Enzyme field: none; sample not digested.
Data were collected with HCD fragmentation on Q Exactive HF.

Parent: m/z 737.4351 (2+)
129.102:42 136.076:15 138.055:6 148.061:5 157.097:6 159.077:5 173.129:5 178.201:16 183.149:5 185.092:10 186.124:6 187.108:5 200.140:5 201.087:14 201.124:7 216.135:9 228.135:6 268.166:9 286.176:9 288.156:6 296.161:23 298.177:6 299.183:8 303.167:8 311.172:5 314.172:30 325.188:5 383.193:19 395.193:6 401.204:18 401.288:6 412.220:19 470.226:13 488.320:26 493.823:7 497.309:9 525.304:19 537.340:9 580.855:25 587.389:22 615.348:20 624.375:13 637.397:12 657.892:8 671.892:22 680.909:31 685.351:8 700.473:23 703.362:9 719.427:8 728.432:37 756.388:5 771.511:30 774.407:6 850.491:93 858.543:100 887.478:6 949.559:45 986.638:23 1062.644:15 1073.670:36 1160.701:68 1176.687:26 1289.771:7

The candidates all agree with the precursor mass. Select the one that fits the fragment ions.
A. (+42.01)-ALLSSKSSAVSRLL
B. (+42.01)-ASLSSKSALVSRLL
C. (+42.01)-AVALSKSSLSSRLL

B; (+42.01)-ASLSSKSALVSRLL. Matched b and y ions stand at 8 for A, 22 for B and 5 for C.

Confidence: 99%
Interpreted peaks:
- internal SA, 159.077
- internal SL-CO, 173.129
- internal VS, 187.108
- b2, 201.087
- internal SL, 201.124
- internal SK, 216.135
- a3, 286.176
- internal SLS, 288.156
- b3-H2O, 296.161
- internal SSK, 303.167
- b3, 314.172
- b4-H2O, 383.193
- b4, 401.204
- y3, 401.288
- b5-H2O, 470.226
- y4, 488.320
- y9^2, 493.823
- y10^2, 537.340
- y11^2, 580.855
- y5, 587.389
- b12^2, 615.348
- y12^2, 637.397
- b13^2, 671.892
- y13^2, 680.909
- b7-H2O, 685.351
- y6, 700.473
- b7, 703.362
- precursor-H2O^2, 728.432
- b8-H2O, 756.388
- y7, 771.511
- b8, 774.407
- y8, 858.543
- b9, 887.478
- y9, 986.638
- y10, 1073.670
- y11, 1160.701